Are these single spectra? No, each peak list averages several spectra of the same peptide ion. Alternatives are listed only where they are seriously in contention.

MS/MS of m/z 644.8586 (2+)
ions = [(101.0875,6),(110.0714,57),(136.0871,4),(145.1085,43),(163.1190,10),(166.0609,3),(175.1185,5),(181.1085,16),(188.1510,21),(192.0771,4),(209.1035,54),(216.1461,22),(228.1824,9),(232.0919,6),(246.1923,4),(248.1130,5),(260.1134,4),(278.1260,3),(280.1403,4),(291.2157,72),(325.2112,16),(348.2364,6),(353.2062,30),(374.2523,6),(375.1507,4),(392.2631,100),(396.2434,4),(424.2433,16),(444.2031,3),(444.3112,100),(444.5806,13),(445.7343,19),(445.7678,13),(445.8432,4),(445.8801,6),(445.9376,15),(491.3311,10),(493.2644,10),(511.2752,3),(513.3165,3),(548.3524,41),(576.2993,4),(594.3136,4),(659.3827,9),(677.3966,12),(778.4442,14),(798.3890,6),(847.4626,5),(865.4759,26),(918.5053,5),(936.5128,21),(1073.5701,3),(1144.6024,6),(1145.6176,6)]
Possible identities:
1) (+144.10)-AHASTEGVTK(+144.10) - firm, 99%
Explained intensity: 70%
Bond coverage: 9 of 9
Peak annotations: 110.0714 (imm H); 145.1085 (whole tag); 181.1085 (int. HA-CO); 188.1510 (a1); 209.1035 (int. HA); 216.1461 (b1); 291.2157 (y1); 325.2112 (a2); 353.2062 (b2); 374.2523 (y2-H2O); 375.1507 (int. STEG); 392.2631 (y2); 424.2433 (b3); 491.3311 (y3); 493.2644 (b4-H2O); 511.2752 (b4); 548.3524 (y4); 594.3136 (b5-H2O); 659.3827 (y5-H2O); 677.3966 (y5); 778.4442 (y6); 798.3890 (b7); 847.4626 (y7-H2O); 865.4759 (y7); 918.5053 (y8-H2O); 936.5128 (y8); 1073.5701 (y9)

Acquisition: Species of origin: Arabidopsis thaliana. Fragmentation | HCD.